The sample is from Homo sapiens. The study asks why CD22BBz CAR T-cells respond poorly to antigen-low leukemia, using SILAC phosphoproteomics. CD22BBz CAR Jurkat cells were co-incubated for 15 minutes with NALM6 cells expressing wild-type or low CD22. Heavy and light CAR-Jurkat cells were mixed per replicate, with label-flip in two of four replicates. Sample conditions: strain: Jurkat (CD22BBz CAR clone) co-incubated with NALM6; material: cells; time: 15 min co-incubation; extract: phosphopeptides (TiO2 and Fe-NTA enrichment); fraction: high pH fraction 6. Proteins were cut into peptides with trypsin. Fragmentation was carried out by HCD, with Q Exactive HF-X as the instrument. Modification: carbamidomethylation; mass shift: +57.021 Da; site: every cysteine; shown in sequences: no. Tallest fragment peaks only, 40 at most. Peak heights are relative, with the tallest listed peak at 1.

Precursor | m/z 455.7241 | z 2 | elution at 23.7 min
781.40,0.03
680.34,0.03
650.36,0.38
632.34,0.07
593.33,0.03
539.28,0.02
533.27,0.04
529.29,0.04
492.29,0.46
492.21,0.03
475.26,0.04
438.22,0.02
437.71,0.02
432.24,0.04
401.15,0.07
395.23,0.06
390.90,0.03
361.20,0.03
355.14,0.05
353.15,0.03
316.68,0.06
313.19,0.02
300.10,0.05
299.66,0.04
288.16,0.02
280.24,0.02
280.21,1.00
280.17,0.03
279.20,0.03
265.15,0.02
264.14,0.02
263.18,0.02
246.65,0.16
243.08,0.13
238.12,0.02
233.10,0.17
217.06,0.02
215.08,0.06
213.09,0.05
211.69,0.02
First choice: EMGTPDVR(+6.02)
Posterior probability: 0.99
Modified residues: a heavy SILAC label on R8; Elemental formula: C30[13C]6H61N11O14S; Calculated mass: 909.4321 Da; Precursor mass error: +1.6 ppm; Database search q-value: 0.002; Species: Homo sapiens; Observed mass: 909.434 Da
Peaks accounted for:
781.40,0.03 "y7"
680.34,0.03 "?"
650.36,0.38 "y6"
632.34,0.07 "y6-H2O"
593.33,0.03 "y5"
539.28,0.02 "?"
533.27,0.04 "?"
529.29,0.04 "?"
492.29,0.46 "y4"
492.21,0.03 "?"
475.26,0.04 "y4-NH3"
438.22,0.02 "?"
437.71,0.02 "?"
432.24,0.04 "?"
401.15,0.07 "b4-H2O"
395.23,0.06 "y3"
390.90,0.03 "?"
361.20,0.03 "?"
355.14,0.05 "?"
353.15,0.03 "?"
316.68,0.06 "y6-H2O++"
313.19,0.02 "?"
300.10,0.05 "b3-H2O"
299.66,0.04 "?"
288.16,0.02 "y5-H2O++"
280.24,0.02 "?"
280.21,1.00 "y2"
280.17,0.03 "?"
279.20,0.03 "?"
265.15,0.02 "?"
264.14,0.02 "?"
263.18,0.02 "y2-NH3"
246.65,0.16 "y4++"
243.08,0.13 "b2-H2O"
238.12,0.02 "?"
233.10,0.17 "a2"
217.06,0.02 "?"
215.08,0.06 "?"
213.09,0.05 "int PD"
211.69,0.02 "?"